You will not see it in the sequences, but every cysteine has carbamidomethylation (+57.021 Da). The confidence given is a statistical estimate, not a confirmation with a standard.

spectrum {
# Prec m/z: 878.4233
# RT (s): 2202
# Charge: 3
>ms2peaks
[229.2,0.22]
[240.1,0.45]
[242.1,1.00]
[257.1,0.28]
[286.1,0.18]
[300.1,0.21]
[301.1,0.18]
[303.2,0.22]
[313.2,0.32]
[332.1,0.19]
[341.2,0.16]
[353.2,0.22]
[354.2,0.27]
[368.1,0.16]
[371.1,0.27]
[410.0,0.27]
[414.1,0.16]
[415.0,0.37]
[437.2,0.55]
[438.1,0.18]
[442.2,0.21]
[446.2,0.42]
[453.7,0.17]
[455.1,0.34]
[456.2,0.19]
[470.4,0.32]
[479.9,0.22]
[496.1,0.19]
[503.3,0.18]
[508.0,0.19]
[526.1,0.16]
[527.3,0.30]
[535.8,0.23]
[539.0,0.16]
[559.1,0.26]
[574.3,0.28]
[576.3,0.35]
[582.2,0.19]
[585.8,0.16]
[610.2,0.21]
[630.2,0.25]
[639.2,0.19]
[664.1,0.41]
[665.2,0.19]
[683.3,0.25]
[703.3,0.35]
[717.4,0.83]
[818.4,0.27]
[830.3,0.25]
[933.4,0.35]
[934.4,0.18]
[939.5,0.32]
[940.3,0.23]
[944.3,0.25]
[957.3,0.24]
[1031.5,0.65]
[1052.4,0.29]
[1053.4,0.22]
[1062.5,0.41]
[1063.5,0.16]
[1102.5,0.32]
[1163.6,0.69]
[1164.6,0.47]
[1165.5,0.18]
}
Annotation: y2 303.2, y4 503.3, y5 574.3, y6 703.3, y7 818.4, y8 933.4, y9 1062.5, y10 1163.6, y10^2 582.2, y12^2 683.3, b2 257.1, b3 371.1, b9 957.3, y2-17 286.1, b3-18 353.2, b5-17 526.1, b10-18 1052.4, a2 229.2, y8+i 934.4, y9+i 1063.5, y10+i 1164.6
Proposed sequence: QQNTANNGEIVVAMTEDDEATVKR
Reliability: 99%
Modified residues: none | Molecular formula: C106H177N33O43S | Share of listed intensity explained: 32% | Protein's organism: Bacillus subtilis | Precursor neutral mass: 2632.248 Da | Stretches of unproven order: T4-E9, I10-V12, A13-M14, T21-V22, K23-R24

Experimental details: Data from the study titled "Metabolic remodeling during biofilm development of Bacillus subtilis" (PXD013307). Organism of origin: Bacillus subtilis subsp. subtilis NCIB 3610 = ATCC 6051 = DSM 10. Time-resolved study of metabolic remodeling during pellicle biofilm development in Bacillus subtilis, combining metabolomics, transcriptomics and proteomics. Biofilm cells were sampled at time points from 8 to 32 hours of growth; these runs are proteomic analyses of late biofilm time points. Proteolysis: trypsin. MS2 fragmentation method: HCD. MS2 resolution: low (0.5 m/z tolerance).